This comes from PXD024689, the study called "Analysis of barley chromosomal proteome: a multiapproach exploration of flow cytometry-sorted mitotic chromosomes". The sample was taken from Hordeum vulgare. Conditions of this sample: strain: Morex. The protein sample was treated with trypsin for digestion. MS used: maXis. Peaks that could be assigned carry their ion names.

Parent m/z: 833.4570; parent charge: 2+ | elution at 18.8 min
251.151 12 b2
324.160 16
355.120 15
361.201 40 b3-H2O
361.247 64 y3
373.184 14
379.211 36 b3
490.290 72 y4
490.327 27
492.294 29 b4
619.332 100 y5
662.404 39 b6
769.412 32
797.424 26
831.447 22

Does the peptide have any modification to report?
Modifications to report: none.

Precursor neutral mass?
1664.899 Da, found by subtracting 1.00728 from the m/z and multiplying the difference by 2.

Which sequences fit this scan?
{"HIQLAVRNDEELTK": 0.99}

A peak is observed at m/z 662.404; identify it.
The signal at m/z 662.404 is annotated b6: the first 6 residues (HIQLAV), charge 1+.

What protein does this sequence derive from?
Histone H2A (LOC123425799, F2D4K3), residues 84 to 97.

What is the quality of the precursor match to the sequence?
The mass error is +8.9 ppm, as the calculated m/z is 833.4496.